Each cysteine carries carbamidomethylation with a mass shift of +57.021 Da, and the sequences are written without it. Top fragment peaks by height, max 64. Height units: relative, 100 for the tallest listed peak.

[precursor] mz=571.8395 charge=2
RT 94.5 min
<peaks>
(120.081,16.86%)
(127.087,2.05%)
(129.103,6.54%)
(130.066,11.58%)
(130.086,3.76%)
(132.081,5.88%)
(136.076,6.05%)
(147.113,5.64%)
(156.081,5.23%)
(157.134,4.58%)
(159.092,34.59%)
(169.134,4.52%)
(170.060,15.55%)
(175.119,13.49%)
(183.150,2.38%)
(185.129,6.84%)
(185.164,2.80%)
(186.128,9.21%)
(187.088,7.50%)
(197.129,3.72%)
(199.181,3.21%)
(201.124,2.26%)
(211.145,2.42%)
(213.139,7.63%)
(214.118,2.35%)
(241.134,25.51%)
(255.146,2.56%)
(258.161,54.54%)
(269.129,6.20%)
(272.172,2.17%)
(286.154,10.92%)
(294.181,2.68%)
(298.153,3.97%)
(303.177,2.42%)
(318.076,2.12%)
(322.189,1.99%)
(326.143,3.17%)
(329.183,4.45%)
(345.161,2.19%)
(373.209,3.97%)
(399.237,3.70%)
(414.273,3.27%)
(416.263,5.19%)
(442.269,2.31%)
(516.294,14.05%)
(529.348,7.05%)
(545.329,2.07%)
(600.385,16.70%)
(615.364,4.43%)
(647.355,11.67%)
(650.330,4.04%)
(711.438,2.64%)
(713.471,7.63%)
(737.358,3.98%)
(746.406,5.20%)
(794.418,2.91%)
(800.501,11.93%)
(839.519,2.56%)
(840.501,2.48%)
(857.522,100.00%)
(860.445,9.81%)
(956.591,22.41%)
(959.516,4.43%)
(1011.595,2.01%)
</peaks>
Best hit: WVGSLAILQR (99%)
Modified residues: none; Monoisotopic mass: 1141.6608 Da; Backbone bonds with an ion: 9 of 9; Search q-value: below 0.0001; Observed mass: 1141.664 Da; Order taken from the database: none
Ions assigned:
<peaks>
(120.081,16.86%) "unassigned"
(127.087,2.05%) "unassigned"
(129.103,6.54%) "unassigned"
(130.066,11.58%) "unassigned"
(130.086,3.76%) "unassigned"
(132.081,5.88%) "unassigned"
(136.076,6.05%) "unassigned"
(147.113,5.64%) "unassigned"
(156.081,5.23%) "unassigned"
(157.134,4.58%) "internal-LA-28"
(159.092,34.59%) "Imm-W"
(169.134,4.52%) "unassigned"
(170.060,15.55%) "unassigned"
(175.119,13.49%) "y1"
(183.150,2.38%) "unassigned"
(185.129,6.84%) "internal-LA"
(185.164,2.80%) "unassigned"
(186.128,9.21%) "unassigned"
(187.088,7.50%) "unassigned"
(197.129,3.72%) "unassigned"
(199.181,3.21%) "unassigned"
(201.124,2.26%) "internal-SL"
(211.145,2.42%) "unassigned"
(213.139,7.63%) "unassigned"
(214.118,2.35%) "unassigned"
(241.134,25.51%) "unassigned"
(255.146,2.56%) "unassigned"
(258.161,54.54%) "a2"
(269.129,6.20%) "unassigned"
(272.172,2.17%) "unassigned"
(286.154,10.92%) "b2"
(294.181,2.68%) "unassigned"
(298.153,3.97%) "unassigned"
(303.177,2.42%) "y2"
(318.076,2.12%) "unassigned"
(322.189,1.99%) "unassigned"
(326.143,3.17%) "unassigned"
(329.183,4.45%) "internal-GSLA"
(345.161,2.19%) "unassigned"
(373.209,3.97%) "unassigned"
(399.237,3.70%) "y3-17"
(414.273,3.27%) "unassigned"
(416.263,5.19%) "y3"
(442.269,2.31%) "unassigned"
(516.294,14.05%) "unassigned"
(529.348,7.05%) "y4"
(545.329,2.07%) "unassigned"
(600.385,16.70%) "y5"
(615.364,4.43%) "unassigned"
(647.355,11.67%) "unassigned"
(650.330,4.04%) "unassigned"
(711.438,2.64%) "unassigned"
(713.471,7.63%) "y6"
(737.358,3.98%) "unassigned"
(746.406,5.20%) "unassigned"
(794.418,2.91%) "unassigned"
(800.501,11.93%) "y7"
(839.519,2.56%) "y8-18"
(840.501,2.48%) "b8"
(857.522,100.00%) "y8"
(860.445,9.81%) "unassigned"
(956.591,22.41%) "y9"
(959.516,4.43%) "unassigned"
(1011.595,2.01%) "unassigned"
</peaks>

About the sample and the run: This sample is of Bombyx mori origin. The sample: material: whole animal; time: pupa, day 3 post-pupation; stage: pupa. The protein sample was treated with trypsin for digestion. Fragmentation by HCD; spectra measured on Orbitrap Exploris 480.